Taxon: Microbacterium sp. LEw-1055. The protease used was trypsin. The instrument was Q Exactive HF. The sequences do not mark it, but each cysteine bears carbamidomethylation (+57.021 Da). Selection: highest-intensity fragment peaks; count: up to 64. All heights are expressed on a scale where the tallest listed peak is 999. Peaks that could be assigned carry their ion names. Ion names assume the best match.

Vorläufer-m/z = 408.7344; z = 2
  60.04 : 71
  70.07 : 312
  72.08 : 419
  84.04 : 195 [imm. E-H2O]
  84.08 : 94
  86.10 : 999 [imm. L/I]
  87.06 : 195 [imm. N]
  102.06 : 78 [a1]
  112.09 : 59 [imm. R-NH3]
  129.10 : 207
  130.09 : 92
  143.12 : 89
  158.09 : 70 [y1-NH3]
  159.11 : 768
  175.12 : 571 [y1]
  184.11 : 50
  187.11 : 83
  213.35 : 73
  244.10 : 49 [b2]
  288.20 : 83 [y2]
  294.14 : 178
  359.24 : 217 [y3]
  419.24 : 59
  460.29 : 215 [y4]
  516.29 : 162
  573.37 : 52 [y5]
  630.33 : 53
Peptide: ENLTALR (99%)
Modifications: none
Monoisotopic mass: 815.4501 Da
Backbone bonds with an ion: 5 of 6
Observed mass: 815.454 Da
Order taken from the database: E1-N2